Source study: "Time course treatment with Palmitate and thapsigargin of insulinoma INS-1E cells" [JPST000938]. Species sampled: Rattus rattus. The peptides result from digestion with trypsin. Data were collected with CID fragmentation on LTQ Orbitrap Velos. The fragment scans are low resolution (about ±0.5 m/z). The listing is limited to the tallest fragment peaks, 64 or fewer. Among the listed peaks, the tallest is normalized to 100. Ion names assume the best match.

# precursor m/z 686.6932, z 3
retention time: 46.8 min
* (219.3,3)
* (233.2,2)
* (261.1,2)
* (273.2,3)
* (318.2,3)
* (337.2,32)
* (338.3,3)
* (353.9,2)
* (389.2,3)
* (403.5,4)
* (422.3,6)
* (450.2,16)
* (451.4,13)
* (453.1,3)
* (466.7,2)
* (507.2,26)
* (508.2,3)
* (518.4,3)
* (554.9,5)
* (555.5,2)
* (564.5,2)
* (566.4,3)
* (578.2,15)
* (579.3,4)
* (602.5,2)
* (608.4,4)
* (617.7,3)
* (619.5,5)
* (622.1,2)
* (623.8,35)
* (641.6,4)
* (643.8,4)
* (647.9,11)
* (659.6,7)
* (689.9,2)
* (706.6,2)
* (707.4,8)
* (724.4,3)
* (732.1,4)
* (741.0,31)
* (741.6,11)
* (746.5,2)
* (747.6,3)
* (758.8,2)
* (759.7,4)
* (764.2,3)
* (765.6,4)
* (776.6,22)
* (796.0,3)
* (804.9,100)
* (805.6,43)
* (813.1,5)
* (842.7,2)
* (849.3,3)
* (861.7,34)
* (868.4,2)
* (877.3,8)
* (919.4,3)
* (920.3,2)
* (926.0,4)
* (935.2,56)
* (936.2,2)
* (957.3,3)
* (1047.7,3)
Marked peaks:
mz,ion
706.6,y3
805.6,y4
619.5,y8²⁺
647.9,y9²⁺
741.0,y11²⁺
776.6,y12²⁺
804.9,y13²⁺
861.7,y14²⁺
935.2,y15²⁺
623.8,y15³⁺
337.2,b2
450.2,b3
507.2,b4
578.2,b5
707.4,b6
422.3,a3
508.2,b4 isotope
579.3,b5 isotope
Leading candidate: [+42.0106]-M[+15.9949]M[+15.9949]LGAEGGEGFVVK[+304.2054]VR - very high
Monoisotopic mass: 2057.0592 Da | Explained intensity: 74% | Bonds covered: 10 of 15 | Measured neutral mass: 2057.058 Da | Stretches of unproven order: E9-V12, K14-R16